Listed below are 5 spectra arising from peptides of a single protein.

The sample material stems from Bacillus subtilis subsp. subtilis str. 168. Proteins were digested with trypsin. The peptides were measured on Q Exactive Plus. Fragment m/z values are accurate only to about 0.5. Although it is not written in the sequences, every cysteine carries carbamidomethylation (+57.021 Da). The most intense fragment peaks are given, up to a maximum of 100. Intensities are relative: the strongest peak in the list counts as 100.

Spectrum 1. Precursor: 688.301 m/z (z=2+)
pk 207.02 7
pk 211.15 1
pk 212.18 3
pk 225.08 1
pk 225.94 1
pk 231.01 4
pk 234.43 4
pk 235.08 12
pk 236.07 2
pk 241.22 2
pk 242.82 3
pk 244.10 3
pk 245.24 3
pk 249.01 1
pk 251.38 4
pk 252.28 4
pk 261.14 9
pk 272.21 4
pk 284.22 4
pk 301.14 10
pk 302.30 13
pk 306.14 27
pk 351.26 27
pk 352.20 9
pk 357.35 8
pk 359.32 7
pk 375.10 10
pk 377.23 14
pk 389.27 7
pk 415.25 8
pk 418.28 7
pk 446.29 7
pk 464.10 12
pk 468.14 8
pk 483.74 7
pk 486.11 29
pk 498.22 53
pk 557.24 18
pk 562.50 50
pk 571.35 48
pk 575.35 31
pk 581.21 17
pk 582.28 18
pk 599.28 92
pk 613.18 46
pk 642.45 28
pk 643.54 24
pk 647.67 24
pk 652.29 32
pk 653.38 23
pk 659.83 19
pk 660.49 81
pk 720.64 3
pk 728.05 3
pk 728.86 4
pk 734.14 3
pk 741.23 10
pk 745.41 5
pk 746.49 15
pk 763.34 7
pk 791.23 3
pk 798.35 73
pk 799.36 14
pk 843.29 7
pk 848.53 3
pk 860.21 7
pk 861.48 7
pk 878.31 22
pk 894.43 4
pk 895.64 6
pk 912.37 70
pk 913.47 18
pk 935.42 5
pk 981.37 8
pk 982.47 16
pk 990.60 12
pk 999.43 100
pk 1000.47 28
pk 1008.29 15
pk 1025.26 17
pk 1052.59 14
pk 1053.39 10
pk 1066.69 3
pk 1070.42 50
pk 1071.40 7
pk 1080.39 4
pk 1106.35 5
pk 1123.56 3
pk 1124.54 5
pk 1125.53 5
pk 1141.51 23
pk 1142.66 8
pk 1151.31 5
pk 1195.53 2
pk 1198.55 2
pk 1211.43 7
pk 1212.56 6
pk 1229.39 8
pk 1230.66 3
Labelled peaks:
| m/z | ion |
|---|---|
| 351.26 | y3 |
| 498.22 | y4 |
| 613.18 | y5 |
| 741.23 | y6 |
| 798.35 | y7 |
| 912.37 | y8 |
| 999.43 | y9 |
| 1070.42 | y10 |
| 1141.51 | y11 |
| 571.35 | y11^2 |
| 235.08 | b2 |
| 306.14 | b3 |
| 377.23 | b4 |
| 464.10 | b5 |
| 763.34 | b8 |
| 878.31 | b9 |
| 1229.39 | b12 |
| 894.43 | y8-18 |
| 981.37 | y9-18 |
| 982.47 | y9-17 |
| 1123.56 | y11-18 |
| 1124.54 | y11-17 |
| 446.29 | b5-18 |
| 745.41 | b8-18 |
| 1211.43 | b12-18 |
| 207.02 | a2 |
| 352.20 | y3+i |
| 799.36 | y7+i |
| 913.47 | y8+i |
| 1000.47 | y9+i |
| 1071.40 | y10+i |
| 1142.66 | y11+i |
Candidates: {"SFAASNGQDFGM(ox)K": "confident"}

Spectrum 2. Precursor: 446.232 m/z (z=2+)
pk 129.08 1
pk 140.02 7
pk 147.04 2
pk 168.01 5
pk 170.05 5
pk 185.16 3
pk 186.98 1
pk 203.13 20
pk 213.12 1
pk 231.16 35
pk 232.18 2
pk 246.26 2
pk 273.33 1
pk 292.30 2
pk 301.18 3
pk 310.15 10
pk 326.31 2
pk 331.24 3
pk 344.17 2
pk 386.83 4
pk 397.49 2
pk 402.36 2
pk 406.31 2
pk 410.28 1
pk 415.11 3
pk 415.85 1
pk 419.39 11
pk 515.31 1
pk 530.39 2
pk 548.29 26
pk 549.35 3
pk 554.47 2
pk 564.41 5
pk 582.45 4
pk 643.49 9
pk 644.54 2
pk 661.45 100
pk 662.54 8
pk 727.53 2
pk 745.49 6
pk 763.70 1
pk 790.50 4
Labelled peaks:
| m/z | ion |
|---|---|
| 310.15 | y2 |
| 548.29 | y4 |
| 661.45 | y5 |
| 331.24 | y5^2 |
| 790.50 | y6 |
| 231.16 | b2 |
| 344.17 | b3 |
| 582.45 | b5 |
| 745.49 | b6 |
| 530.39 | y4-18 |
| 643.49 | y5-18 |
| 386.83 | y6-18^2 |
| 564.41 | b5-18 |
| 203.13 | a2 |
| 549.35 | y4+i |
| 644.54 | y5-18+i |
| 662.54 | y5+i |
Candidates: {"TELTHYK": "confident"}

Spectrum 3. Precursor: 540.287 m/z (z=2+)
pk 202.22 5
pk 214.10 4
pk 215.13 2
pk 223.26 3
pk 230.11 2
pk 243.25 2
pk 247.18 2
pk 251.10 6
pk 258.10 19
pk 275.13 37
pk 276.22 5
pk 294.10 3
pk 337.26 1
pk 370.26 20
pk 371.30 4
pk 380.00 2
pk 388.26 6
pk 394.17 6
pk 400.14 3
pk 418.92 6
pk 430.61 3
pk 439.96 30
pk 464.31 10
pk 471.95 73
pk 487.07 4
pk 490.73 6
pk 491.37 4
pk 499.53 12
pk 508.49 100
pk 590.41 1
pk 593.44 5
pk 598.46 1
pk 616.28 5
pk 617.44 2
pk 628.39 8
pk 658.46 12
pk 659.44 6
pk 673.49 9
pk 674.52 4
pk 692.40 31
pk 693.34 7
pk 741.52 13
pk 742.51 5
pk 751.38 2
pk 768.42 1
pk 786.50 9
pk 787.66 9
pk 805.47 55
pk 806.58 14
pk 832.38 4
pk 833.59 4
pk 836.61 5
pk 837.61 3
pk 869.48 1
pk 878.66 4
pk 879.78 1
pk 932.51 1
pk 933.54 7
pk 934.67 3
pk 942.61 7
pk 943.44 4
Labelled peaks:
| m/z | ion |
|---|---|
| 294.10 | y2 |
| 464.31 | y4 |
| 593.44 | y5 |
| 692.40 | y6 |
| 805.47 | y7 |
| 942.61 | y8 |
| 471.95 | y8^2 |
| 275.13 | b2 |
| 388.26 | b3 |
| 616.28 | b5 |
| 673.49 | b6 |
| 786.50 | b7 |
| 933.54 | b8 |
| 258.10 | b2-17 |
| 370.26 | b3-18 |
| 768.42 | b7-18 |
| 247.18 | a2 |
| 371.30 | b3-18+i |
| 617.44 | b5+i |
| 674.52 | b6+i |
| 693.34 | y6+i |
| 806.58 | y7+i |
| 934.67 | b8+i |
| 943.44 | y8+i |
Candidates: {"HHIVEGLM(ox)K": "confident"}

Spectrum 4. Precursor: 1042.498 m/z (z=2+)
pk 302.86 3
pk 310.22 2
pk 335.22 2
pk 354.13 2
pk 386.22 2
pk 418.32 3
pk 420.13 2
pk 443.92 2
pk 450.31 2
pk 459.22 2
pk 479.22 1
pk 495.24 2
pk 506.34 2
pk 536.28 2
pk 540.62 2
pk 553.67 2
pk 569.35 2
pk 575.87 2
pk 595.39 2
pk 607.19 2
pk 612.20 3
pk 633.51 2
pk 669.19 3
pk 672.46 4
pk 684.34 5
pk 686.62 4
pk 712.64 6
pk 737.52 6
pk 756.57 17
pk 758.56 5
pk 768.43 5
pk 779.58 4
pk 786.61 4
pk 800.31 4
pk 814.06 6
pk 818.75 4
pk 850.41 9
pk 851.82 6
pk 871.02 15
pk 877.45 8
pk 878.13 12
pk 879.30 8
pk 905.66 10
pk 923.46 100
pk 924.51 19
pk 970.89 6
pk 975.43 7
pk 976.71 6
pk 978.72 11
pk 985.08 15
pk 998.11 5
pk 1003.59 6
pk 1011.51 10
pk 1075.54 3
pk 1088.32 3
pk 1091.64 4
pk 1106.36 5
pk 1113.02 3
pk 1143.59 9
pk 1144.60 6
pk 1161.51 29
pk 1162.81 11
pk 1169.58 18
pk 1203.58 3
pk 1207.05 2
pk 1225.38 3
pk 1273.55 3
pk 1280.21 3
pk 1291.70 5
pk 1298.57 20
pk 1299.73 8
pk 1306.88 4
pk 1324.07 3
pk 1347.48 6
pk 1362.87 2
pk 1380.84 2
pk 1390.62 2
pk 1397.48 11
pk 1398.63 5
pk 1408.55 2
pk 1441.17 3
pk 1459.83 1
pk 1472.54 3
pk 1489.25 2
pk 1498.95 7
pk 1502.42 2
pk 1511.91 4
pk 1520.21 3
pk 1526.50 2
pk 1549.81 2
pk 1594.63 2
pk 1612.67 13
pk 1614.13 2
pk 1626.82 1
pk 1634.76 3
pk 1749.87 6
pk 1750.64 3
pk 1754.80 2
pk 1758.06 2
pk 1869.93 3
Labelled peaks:
| m/z | ion |
|---|---|
| 335.22 | y3 |
| 450.31 | y4 |
| 923.46 | y8 |
| 1169.58 | y10 |
| 1298.57 | y11 |
| 1397.48 | y12 |
| 1612.67 | y14 |
| 871.02 | y15^2 |
| 985.08 | y17^2 |
| 1161.51 | b10 |
| 1634.76 | b14 |
| 1749.87 | b15 |
| 669.19 | b6-18 |
| 768.43 | b7-18 |
| 1143.59 | b10-18 |
| 924.51 | y8+i |
| 1299.73 | y11+i |
| 1398.63 | y12+i |
Candidates: {"DIDKNTVEFVPNFDDTSK": "confident"}

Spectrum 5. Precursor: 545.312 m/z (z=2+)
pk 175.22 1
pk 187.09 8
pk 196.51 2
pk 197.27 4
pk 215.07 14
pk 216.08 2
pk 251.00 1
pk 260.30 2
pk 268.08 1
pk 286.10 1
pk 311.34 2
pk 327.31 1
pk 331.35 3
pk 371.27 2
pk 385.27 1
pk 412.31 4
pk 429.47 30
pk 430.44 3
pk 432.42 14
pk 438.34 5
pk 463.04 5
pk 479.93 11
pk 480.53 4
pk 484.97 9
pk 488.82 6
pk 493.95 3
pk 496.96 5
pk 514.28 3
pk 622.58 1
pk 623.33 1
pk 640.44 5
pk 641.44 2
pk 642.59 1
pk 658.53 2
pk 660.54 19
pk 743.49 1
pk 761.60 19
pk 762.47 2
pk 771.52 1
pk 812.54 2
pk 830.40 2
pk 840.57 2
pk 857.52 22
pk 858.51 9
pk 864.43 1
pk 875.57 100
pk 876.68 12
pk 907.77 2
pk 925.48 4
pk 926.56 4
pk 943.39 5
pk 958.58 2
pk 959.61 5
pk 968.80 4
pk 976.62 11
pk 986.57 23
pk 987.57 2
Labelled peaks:
| m/z | ion |
|---|---|
| 260.30 | y2 |
| 331.35 | y3 |
| 432.42 | y4 |
| 660.54 | y6 |
| 761.60 | y7 |
| 875.57 | y8 |
| 438.34 | y8^2 |
| 976.62 | y9 |
| 488.82 | y9^2 |
| 215.07 | b2 |
| 943.39 | b9 |
| 857.52 | y8-18 |
| 429.47 | y8-18^2 |
| 958.58 | y9-18 |
| 959.61 | y9-17 |
| 479.93 | y9-18^2 |
| 197.27 | b2-18 |
| 311.34 | b3-18 |
| 412.31 | b4-18 |
| 640.44 | b6-18 |
| 925.48 | b9-18 |
| 926.56 | b9-17 |
| 187.09 | a2 |
| 762.47 | y7+i |
| 858.51 | y8-18+i |
| 876.68 | y8+i |
Candidates: {"LTNTDITALK": "confident"}

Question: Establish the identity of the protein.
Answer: DNA topoisomerase 4 subunit A (parC, Q45066).

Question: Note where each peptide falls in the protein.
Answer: DIDKNTVEFVPNFDDTSK (136-153), HHIVEGLMK (375-383), LTNTDITALK (430-439), SFAASNGQDFGMK (522-534), TELTHYK (619-625).

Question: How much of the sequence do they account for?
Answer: The protein has 806 residues and they cover 57 of them (7%).